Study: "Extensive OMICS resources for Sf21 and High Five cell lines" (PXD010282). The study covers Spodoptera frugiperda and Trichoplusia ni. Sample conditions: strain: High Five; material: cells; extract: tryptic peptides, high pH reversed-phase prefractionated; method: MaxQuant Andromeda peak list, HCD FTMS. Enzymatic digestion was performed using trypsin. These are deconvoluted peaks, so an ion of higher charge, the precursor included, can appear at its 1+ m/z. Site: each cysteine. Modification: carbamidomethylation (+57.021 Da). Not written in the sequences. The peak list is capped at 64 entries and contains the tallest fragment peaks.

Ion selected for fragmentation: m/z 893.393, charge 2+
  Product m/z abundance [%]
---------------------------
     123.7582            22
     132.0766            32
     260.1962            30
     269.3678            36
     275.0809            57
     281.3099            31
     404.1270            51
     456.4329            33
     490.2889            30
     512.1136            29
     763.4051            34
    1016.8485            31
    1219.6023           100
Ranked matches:
* NCEYNQDVCLTEIK (fairly high)
Modifications: only the fixed ones; Chemical formula: C73H116N20O28S2; Bond coverage: 6 of 13; Observed mass: 1784.771 Da
Peaks accounted for:
260.1962: y2
275.0809: b2
404.1270: b3
490.2889: y4
763.4051: y6
1219.6023: y10